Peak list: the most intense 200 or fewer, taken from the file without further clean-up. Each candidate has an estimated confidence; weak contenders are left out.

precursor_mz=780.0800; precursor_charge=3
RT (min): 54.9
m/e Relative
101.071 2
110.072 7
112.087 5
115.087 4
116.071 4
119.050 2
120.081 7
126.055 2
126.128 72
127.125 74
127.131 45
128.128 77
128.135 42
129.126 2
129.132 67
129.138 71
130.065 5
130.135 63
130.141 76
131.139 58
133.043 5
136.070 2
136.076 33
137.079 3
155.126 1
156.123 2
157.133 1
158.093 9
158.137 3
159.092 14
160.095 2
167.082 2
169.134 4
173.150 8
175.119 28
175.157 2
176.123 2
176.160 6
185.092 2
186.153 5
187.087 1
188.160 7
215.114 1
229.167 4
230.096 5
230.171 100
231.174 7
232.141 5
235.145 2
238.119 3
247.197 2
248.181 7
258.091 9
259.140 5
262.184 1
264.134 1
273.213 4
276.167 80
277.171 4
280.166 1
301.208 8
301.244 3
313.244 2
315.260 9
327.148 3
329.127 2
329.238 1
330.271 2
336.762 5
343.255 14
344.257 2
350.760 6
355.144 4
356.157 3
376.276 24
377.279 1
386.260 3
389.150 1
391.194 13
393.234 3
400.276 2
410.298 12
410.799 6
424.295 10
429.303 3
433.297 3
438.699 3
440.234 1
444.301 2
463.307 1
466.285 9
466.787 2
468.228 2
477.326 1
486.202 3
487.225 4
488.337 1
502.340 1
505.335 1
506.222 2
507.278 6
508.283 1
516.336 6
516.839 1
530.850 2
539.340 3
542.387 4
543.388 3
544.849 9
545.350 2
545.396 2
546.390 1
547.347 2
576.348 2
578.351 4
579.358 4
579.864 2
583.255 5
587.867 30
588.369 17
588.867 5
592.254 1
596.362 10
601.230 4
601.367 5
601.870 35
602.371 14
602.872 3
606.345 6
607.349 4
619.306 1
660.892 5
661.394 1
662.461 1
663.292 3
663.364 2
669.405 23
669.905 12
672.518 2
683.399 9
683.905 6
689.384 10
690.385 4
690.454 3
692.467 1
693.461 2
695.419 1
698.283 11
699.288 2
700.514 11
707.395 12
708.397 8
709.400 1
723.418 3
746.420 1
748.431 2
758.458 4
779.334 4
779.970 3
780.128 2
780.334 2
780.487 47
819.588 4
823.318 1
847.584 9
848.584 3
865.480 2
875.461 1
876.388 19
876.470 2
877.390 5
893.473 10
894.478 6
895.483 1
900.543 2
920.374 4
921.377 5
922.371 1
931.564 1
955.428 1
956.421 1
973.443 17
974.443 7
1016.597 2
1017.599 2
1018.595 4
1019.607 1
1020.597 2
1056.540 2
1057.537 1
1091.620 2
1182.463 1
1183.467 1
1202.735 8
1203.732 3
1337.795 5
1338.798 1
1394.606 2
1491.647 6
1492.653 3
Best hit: [+229.1629]-LK[+229.1629]FPSGNYPPC[+57.0215]LDDTR, probability 0.99
Chemical formula: C99[13C]8H166N24[15N]2O30S
Calculated mass: 2337.2193 Da
Intensity explained: 69%
Protein match: Glutathione S-transferase LANCL1 (Lancl1, O89112)
Residues: 254-269
Organism: Mus musculus
Observed mass: 2337.218 Da
Assigned peaks:
m/z 112.087: immonium R-NH3
m/z 120.081: immonium F
m/z 126.128: reporter ion
m/z 127.125: reporter ion
m/z 127.131: reporter ion
m/z 128.128: reporter ion
m/z 128.135: reporter ion
m/z 129.126: reporter ion
m/z 129.132: reporter ion
m/z 129.138: reporter ion
m/z 130.135: reporter ion
m/z 130.141: reporter ion
m/z 131.139: reporter ion
m/z 133.043: immonium C(cam)
m/z 136.076: immonium Y
m/z 137.079: immonium Y 13C
m/z 158.093: y1-NH3
m/z 167.082: PS-H2O internal
m/z 175.119: y1
m/z 176.123: y1 13C
m/z 185.092: PS internal
m/z 230.096: PC[+57.0215]-CO internal
m/z 230.171: cleaved tag
m/z 231.174: cleaved tag 13C
m/z 258.091: PC[+57.0215] internal
m/z 259.140: y2-NH3
m/z 276.167: y2
m/z 277.171: y2 13C
m/z 315.260: a1
m/z 343.255: b1
m/z 344.257: b1 13C
m/z 350.760: b2++
m/z 355.144: PPC[+57.0215] internal
m/z 356.157: PSGN internal
m/z 389.150: C[+57.0215]LD internal
m/z 391.194: y3
m/z 424.295: b3++
m/z 438.699: y7++
m/z 468.228: PPC[+57.0215]L internal
m/z 486.202: PC[+57.0215]LD internal
m/z 487.225: y8++
m/z 505.335: K[+229.1629]F internal
m/z 506.222: y4
m/z 516.336: b5++
m/z 516.839: b5++ 13C
m/z 544.849: b6++
m/z 545.350: b6++ 13C
m/z 583.255: PPC[+57.0215]LD internal
m/z 601.230: PC[+57.0215]LDD internal
m/z 601.870: b7++
m/z 602.371: b7++ 13C
m/z 602.872: b7++ 13C2
m/z 619.306: y5
m/z 672.518: a2
m/z 683.399: b8++
m/z 683.905: b8++ 13C
m/z 698.283: PPC[+57.0215]LDD internal
m/z 699.288: PPC[+57.0215]LDD internal 13C
m/z 700.514: b2
m/z 723.418: b9-NH3++
m/z 819.588: a3
m/z 847.584: b3
m/z 848.584: b3 13C
m/z 876.388: y7
m/z 877.390: y7 13C
m/z 955.428: y8-H2O
m/z 956.421: y8-NH3
m/z 973.443: y8
m/z 974.443: y8 13C
m/z 1202.735: b7
m/z 1203.732: b7 13C
m/z 1394.606: y12
m/z 1491.647: y13
m/z 1492.653: y13 13C
Probably mixed in: [+229.1629]-YNVTWYVSSSPC[+57.0215]AAC[+57.0215]ADR, charge 3, m/z 779.36; its peaks: b2 507.278, y5 592.254, b3 606.345, y6 663.292, b4 707.395, y7 823.318, b5 893.473, y8 920.374, b6 1056.540

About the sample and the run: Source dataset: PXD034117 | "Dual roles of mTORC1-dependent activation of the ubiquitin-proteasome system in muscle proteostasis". Sample organism: Mus musculus. The sample: material: skeletal muscle. Proteolysis was carried out with trypsin. The mass spectrometer used for acquisition was Q Exactive HF.